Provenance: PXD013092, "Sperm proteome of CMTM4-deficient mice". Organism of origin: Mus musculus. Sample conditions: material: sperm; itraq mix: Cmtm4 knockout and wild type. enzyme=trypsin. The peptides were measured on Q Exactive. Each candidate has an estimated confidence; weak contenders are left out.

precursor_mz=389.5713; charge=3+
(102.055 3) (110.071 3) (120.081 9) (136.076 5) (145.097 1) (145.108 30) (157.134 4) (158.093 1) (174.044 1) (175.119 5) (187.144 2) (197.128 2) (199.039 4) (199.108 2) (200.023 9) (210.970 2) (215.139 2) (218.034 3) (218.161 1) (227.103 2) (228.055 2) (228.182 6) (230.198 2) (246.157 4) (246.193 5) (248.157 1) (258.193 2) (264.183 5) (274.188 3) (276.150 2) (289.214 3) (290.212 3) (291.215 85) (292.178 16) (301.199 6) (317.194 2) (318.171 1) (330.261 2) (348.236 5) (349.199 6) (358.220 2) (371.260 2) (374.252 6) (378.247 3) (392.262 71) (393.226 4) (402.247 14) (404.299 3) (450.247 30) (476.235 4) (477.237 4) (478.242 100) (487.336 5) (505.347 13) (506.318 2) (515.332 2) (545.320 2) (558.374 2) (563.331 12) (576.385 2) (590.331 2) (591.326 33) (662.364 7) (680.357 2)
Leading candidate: [iTRAQ4plex]-FGELALTK[iTRAQ4plex] - 0.99
PTMs: an iTRAQ 4-plex tag on the N-terminus and an iTRAQ 4-plex tag on K8 | Elemental formula: C49[13C]6H91N11[15N]2O14 | Calculated mass: 1165.6950 Da | Bonds covered: 7 of 7 | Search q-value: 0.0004 | From protein: Trifunctional enzyme subunit alpha, mitochondrial (Hadha, Q8BMS1) | Protein positions: 327-334
Assigned peaks:
102.055  imm E
120.081  imm F
145.108  cleaved tag
187.144  internal-LT-CO
197.128  internal-LT-H2O
215.139  internal-LT
264.183  a1
274.188  y1-NH3
291.215  y1
292.178  b1
349.199  b2
374.252  y2-H2O
392.262  y2
450.247  a3
478.242  b3
487.336  y3-H2O
505.347  y3
558.374  y4-H2O
563.331  a4
576.385  y4
591.326  b4
662.364  b5